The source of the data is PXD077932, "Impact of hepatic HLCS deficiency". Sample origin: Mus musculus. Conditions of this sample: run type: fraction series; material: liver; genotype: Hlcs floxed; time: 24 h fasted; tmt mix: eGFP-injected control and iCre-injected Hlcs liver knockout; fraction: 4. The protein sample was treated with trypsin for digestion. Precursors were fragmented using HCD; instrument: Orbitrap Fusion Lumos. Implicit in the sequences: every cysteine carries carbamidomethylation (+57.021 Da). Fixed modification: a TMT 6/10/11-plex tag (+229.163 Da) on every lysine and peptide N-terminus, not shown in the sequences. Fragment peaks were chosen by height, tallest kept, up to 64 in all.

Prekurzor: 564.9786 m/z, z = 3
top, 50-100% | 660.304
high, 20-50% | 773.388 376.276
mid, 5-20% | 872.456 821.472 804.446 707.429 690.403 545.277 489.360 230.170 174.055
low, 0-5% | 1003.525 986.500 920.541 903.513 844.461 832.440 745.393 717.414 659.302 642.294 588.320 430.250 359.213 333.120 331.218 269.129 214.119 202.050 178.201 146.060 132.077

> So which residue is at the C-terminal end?
K (lysine).

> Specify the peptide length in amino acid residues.
The peptide is 10 residues long.

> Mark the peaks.
660.304 [b4], 773.388 [b5], 376.276 [y1], 821.472 [y4], 489.360 [y2], 545.277 [b3], 230.170 [whole tag], 872.456 [b6], 707.429 [y3], 804.446 [y4-NH3], 690.403 [y3-NH3], 745.393 [a5], 359.213 [b1], 986.500 [b7], 333.120 [int. NW[+31.9898]], 430.250 [b2], 214.119 [int. VN], 903.513 [y5-NH3], 920.541 [y5], 844.461 [a6], 331.218 [a1], 642.294 [b4-H2O]

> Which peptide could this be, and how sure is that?
EADDIVNW[+31.9898]LK
Estimated probability: 90%

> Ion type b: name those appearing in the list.
b1, b2, b3, b4, b5, b6 and b7.

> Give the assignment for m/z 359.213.
m/z 359.213: b1, the first residue (E), charge 1+.

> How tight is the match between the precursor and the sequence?
Theoretical m/z 564.9785; mass error +0.2 ppm.